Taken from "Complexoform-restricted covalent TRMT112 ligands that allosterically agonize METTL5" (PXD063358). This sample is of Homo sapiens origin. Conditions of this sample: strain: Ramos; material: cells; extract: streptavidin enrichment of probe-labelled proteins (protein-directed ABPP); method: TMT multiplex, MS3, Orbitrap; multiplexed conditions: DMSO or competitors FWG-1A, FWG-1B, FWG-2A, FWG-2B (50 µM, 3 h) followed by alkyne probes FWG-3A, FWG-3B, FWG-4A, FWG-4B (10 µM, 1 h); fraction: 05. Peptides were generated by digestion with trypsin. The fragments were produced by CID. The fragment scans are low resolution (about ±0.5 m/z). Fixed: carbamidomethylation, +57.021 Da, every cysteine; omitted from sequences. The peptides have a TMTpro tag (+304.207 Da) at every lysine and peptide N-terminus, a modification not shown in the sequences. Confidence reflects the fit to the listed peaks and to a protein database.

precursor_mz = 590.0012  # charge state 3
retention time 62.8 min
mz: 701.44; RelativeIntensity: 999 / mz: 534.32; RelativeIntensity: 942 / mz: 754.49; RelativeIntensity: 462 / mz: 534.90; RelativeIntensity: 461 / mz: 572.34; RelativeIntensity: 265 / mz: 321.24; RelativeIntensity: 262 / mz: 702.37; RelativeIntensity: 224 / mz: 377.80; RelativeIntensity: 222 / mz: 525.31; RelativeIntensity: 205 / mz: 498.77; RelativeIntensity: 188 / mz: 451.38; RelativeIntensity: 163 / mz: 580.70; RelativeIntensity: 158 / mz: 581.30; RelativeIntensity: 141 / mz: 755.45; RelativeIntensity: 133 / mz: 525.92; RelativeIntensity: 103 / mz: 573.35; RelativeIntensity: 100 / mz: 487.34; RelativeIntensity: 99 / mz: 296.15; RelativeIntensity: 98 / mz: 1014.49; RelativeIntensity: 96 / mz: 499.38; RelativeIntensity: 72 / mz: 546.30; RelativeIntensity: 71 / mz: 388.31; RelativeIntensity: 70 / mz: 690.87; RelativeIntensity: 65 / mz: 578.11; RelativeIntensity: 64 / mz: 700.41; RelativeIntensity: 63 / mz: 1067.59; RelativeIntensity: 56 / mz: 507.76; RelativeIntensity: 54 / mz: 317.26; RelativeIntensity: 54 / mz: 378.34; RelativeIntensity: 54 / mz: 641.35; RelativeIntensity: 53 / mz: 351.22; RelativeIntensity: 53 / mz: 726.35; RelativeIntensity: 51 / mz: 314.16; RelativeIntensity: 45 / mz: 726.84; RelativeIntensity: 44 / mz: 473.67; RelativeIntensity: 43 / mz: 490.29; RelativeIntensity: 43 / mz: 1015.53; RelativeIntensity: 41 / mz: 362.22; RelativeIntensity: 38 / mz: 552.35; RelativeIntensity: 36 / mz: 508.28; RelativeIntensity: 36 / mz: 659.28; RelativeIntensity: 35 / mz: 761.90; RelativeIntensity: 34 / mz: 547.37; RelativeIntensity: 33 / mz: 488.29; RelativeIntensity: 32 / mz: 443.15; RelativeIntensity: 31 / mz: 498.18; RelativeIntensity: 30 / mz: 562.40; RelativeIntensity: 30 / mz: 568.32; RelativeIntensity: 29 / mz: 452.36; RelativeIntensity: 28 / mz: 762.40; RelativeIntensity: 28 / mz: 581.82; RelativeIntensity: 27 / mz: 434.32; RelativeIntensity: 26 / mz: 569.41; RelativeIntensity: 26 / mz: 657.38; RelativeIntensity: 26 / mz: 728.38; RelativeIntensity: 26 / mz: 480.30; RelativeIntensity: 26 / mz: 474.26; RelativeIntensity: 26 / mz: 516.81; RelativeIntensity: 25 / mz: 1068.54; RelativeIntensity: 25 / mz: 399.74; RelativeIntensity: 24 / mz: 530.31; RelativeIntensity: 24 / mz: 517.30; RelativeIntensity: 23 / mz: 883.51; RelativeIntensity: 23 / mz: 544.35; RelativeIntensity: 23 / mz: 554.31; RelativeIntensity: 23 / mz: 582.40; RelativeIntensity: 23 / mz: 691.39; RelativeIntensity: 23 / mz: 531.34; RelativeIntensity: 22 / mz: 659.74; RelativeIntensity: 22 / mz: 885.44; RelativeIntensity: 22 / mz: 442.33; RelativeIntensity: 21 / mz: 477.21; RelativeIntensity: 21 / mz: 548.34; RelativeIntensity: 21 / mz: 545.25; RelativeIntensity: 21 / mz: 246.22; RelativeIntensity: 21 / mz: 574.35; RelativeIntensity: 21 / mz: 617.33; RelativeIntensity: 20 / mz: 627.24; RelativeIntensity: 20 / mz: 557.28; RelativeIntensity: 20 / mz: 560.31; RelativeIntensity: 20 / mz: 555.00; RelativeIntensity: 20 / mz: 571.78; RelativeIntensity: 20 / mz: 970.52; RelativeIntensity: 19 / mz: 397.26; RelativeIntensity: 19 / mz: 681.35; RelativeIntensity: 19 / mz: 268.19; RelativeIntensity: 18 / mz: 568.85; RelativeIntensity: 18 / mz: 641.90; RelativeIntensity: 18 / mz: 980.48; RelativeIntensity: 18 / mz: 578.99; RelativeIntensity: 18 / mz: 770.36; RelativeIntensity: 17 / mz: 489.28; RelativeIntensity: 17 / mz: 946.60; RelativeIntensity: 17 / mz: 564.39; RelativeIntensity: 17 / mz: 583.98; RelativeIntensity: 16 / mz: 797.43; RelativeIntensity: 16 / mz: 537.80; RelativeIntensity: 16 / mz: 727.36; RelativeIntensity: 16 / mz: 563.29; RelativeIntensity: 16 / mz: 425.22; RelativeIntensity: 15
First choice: GPLEPSEPAVVAAAR
How sure: 99%
PTMs: only the fixed ones | Precursor error: -1.9 ppm | Order not shown by the fragments: P2-L3, A9-V10, A14-R15
Assigned peaks:
| m/z | ion |
|---|---|
| 701.44 | b4 |
| 534.32 | y11²⁺ |
| 754.49 | y8 |
| 572.34 | b3 |
| 702.37 | b4 13C |
| 377.80 | y8²⁺ |
| 525.31 | y11-H2O²⁺ |
| 498.77 | b7-H2O²⁺ |
| 755.45 | y8 13C |
| 573.35 | b3 13C |
| 487.34 | y5 |
| 1014.49 | b7 |
| 388.31 | y4 |
| 1067.59 | y11 |
| 317.26 | y3 |
| 1015.53 | b7 13C |
| 362.22 | b1 |
| 488.29 | y5 13C |
| 657.38 | y7 |
| 1068.54 | y11 13C |
| 883.51 | y9 |
| 885.44 | b6 |
| 246.22 | y2 |
| 970.52 | y10 |